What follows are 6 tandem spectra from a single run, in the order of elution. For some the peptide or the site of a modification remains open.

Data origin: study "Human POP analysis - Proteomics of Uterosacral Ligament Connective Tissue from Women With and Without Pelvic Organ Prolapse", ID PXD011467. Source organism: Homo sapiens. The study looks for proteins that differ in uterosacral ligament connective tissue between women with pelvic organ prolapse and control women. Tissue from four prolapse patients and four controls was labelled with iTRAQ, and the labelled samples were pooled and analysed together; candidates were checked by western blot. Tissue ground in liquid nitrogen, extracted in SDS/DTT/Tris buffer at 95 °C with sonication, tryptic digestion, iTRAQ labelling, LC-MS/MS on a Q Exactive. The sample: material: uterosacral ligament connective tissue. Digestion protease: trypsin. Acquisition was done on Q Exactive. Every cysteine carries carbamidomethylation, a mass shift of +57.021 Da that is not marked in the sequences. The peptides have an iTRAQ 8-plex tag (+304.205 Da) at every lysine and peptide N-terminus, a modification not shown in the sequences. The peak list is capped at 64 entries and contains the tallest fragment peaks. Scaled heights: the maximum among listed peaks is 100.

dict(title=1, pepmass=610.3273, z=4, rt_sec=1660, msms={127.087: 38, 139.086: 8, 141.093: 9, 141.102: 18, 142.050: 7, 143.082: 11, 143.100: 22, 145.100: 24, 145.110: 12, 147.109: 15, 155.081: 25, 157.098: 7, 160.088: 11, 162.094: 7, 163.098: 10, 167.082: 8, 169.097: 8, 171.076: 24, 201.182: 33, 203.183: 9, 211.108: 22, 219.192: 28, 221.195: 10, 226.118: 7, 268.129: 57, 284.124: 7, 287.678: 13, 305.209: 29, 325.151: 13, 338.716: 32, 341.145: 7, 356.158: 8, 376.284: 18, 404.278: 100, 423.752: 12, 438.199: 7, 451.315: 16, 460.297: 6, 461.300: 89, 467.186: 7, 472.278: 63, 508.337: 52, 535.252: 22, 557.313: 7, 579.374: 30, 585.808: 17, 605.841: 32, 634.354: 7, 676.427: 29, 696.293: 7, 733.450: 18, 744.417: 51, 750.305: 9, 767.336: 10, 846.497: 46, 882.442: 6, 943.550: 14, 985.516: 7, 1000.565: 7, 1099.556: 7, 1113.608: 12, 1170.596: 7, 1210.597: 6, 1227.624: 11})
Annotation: 451.315 y1 +K; 508.337 y2 +G; 579.374 y3 +A; 676.427 y4 +P; 338.716 y4^2+; 733.450 y5 +G; 846.497 y6 +P[Oxidation]; 423.752 y6^2+; 943.550 y7 +P; 472.278 y7^2+; 1000.565 y8 +G; 1113.608 y9 +P[Oxidation]; 557.313 y9^2+; 605.841 y10^2+ +P; 634.354 y11^2+ +G; 226.118 int. GPA; 268.129 int. GPP[Oxidation]; 325.151 int. GPP[Oxidation]G; 438.199 int. P[Oxidation]GPP[Oxidation]G; 535.252 int. PP[Oxidation]GPP[Oxidation]G
Top hit: TGPP[Oxidation]GPSGISGPP[Oxidation]GPP[Oxidation]GPAGK, probability 35%
Neutral mass: 2437.280 Da

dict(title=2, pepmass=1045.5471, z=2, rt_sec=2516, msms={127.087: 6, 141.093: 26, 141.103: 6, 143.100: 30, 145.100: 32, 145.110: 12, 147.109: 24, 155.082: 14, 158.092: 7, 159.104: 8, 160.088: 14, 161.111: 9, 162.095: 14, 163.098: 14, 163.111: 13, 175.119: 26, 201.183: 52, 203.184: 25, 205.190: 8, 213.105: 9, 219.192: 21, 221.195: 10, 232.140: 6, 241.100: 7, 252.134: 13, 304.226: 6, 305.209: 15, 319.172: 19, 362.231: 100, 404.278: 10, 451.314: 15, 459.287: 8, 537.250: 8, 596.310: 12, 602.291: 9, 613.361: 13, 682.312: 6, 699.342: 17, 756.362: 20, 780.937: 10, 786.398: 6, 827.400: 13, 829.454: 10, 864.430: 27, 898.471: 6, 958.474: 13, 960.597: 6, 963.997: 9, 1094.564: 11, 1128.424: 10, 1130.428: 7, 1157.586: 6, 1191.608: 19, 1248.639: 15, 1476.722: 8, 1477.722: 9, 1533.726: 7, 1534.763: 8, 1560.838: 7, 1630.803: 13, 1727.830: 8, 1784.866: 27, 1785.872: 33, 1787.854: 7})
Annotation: 175.119 y1 +R; 232.140 y2 +G; 319.172 y3 +S; 602.291 y6 +PGE; 699.342 y7 +P; 756.362 y8 +G; 827.400 y9 +A; 1094.564 y12 +PGL; 1191.608 y13 +P; 596.310 y13^2+; 1248.639 y14 +G; 1476.722 y16 +PM; 1630.803 y18 +PG; 864.430 y19^2+ +P; 362.231 b1 +G; 459.287 b2 +P; 613.361 b4 +PG; 898.471 b7 +PMG; 158.092 y1-NH3; 682.312 y7-NH3; 252.134 int. PPG; 537.250 int. PPGPMG; 1477.722 y16 isotope
Top hit: GPPGPMGPPGLAGPPGESGR at M+1, probability 99%
Chemical formula: C84[13C]7H145N26[15N]O27S | Matched intensity: 40% | Neutral mass: 2089.080 Da (M+1 peak)

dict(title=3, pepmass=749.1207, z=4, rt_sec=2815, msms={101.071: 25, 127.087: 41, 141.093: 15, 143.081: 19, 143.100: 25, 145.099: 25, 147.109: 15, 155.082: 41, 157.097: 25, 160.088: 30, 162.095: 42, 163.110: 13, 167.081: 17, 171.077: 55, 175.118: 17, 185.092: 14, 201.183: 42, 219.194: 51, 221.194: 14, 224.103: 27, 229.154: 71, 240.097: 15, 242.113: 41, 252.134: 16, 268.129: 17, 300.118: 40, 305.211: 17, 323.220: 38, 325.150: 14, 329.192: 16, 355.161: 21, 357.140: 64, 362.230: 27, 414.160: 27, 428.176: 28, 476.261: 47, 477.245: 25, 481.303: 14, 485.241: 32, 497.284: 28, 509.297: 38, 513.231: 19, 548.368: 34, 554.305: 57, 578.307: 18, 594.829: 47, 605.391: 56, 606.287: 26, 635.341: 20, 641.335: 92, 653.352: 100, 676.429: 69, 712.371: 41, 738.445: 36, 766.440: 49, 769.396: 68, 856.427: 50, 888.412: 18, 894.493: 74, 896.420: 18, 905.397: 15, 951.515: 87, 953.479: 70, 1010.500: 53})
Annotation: 175.118 y1 +R; 329.192 y3 +GP; 497.284 y5 +PA; 554.305 y6 +G; 641.335 y7 +S; 712.371 y8 +A; 769.396 y9 +G; 856.427 y10 +S; 953.479 y11 +P; 477.245 y11^2+; 1010.500 y12 +G; 888.412 y20^2+; 362.230 b1 +G; 509.297 b2 +F; 653.352 b4 +SG; 766.440 b5 +L; 894.493 b6 +Q; 951.515 b7 +G; 635.341 b4-H2O; 481.303 a2; 738.445 a5; 127.087 int. GP-CO; 143.081 int. P[Oxidation]G-CO; 155.082 int. GP; 157.097 int. SP-CO; 167.081 int. SP-H2O; 171.077 int. P[Oxidation]G; 185.092 int. SP; 224.103 int. GSP-H2O; 242.113 int. GSP; 268.129 int. GPP[Oxidation]; 325.150 int. GPP[Oxidation]G; 355.161 int. PP[Oxidation]GS; 101.071 immonium Q; 305.211 tag ion
Top hit: GFSGLQGPP[Oxidation]GPP[Oxidation]GSPGEQGPSGASGPAGPR, probability 20%; or GFSGLQGPP[Oxidation]GPPGSP[Oxidation]GEQGPSGASGPAGPR, probability 20%; or GFSGLQGPPGPP[Oxidation]GSP[Oxidation]GEQGPSGASGPAGPR, probability 20%
Same sequence; the site is what is uncertain.
Neutral mass: 2992.454 Da

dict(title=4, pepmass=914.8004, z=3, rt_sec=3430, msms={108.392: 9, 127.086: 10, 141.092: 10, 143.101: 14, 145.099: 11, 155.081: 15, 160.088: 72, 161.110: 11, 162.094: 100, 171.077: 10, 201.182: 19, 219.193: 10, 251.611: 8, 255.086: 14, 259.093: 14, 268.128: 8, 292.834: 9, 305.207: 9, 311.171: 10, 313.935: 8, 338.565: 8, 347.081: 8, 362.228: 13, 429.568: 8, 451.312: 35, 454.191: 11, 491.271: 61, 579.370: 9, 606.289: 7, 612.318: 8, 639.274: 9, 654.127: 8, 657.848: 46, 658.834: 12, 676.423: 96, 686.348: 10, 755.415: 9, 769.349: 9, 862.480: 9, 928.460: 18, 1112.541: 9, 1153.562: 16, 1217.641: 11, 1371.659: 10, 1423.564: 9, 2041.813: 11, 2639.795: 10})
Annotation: 451.312 y1 +K; 579.370 y3 +GA; 676.423 y4 +P; 1217.641 y10; 657.848 y11^2+ +P; 686.348 y12^2+ +G; 362.228 b1 +G; 491.271 b2 +E; 928.460 b7; 1153.562 b10 +PAG; 1371.659 b12 +FA; 268.128 int. P[Oxidation]GP; 454.191 int. PP[Oxidation]GAD; 305.207 tag ion
Top hit: GEP[Oxidation]GPP[Oxidation]GPAGFAGPP[Oxidation]GADGQPGAK, probability 35%
Neutral mass: 2741.379 Da

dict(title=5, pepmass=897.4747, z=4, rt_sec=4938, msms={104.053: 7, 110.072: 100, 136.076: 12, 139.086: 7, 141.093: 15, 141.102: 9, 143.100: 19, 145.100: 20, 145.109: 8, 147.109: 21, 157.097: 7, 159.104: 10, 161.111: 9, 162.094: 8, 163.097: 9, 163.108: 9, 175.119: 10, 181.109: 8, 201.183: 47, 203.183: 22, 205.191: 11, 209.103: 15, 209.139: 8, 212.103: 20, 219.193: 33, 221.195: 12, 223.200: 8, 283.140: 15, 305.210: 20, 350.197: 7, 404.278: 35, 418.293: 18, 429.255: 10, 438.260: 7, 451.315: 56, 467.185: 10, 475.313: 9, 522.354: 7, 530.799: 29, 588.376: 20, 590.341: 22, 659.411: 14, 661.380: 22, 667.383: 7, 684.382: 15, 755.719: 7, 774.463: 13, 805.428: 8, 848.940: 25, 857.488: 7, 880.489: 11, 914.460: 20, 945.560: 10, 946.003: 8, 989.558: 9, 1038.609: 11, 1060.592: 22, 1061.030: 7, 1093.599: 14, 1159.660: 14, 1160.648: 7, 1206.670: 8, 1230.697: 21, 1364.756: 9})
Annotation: 451.315 y1 +K; 588.376 y2 +H; 659.411 y3 +A; 1093.599 y7; 1206.670 y8 +L; 1364.756 y10 +SA; 880.489 y14^2+; 946.003 y15^2+ +M; 1061.030 y17^2+ +DD; 404.278 b1 +V; 475.313 b2 +A; 590.341 b3 +D; 661.380 b4 +A; 774.463 b5 +L; 989.558 b7 +TN; 1060.592 b8 +A; 1159.660 b9 +V; 1230.697 b10 +A; 684.382 b11^2+ +H; 848.940 b14^2+ +VDD; 914.460 b15^2+ +M; 857.488 b6-H2O; 181.109 int. AH-CO; 209.103 int. AH; 212.103 int. PN; 283.140 int. PNA; 467.185 int. HVDD; 104.053 immonium M; 110.072 immonium H; 305.210 tag ion
Top hit: VADALTNAVAHVDDMPNALSALSD[Dehydrated]LHAHK, probability 75%; or VADALTNAVAHVDDMPNALSALS[Dehydrated]DLHAHK, probability 15%
Same sequence; the site is what is uncertain.
Neutral mass: 3585.870 Da

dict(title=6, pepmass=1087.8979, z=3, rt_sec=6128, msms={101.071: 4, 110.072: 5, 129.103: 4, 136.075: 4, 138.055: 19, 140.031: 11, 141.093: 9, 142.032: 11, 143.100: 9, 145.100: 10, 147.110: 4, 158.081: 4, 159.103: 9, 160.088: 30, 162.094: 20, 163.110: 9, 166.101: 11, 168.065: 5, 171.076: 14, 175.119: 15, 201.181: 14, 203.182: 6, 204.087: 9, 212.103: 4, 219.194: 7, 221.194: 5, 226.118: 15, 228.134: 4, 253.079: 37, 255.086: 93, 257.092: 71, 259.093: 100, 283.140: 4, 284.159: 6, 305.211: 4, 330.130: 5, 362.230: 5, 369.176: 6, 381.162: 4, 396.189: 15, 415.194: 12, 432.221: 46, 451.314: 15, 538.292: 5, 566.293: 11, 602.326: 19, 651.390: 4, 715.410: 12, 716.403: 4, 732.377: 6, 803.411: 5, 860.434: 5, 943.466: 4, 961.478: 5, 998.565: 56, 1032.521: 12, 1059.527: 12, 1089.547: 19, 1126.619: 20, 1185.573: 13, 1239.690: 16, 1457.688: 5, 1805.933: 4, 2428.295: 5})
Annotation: 175.119 y1 +R; 160.088 y3^2+ +GS; 432.221 y4 +P[Oxidation]; 602.326 y6 +GL; 715.410 y7 +L; 998.565 y10 +P[Oxidation]GI; 1126.619 y12 +GA; 1239.690 y13 +L; 362.230 b1 +G; 732.377 b5; 803.411 b6 +A; 860.434 b7 +G; 961.478 b8 +T; 1032.521 b9 +A; 1089.547 b10 +G; 415.194 y4-NH3; 943.466 b8-H2O; 226.118 int. AGP; 283.140 int. GPQ; 284.159 int. P[Oxidation]GI; 369.176 int. PP[Oxidation]GT; 396.189 int. P[Oxidation]GPQ; 566.293 int. P[Oxidation]GPQGL; 101.071 immonium Q; 305.211 tag ion
Top hit: GPSGEAGTAGPP[Oxidation]GTP[Oxidation]GPQGLLGAP[Oxidation]GILGLP[Oxidation]GSR, probability 35%
Neutral mass: 3260.672 Da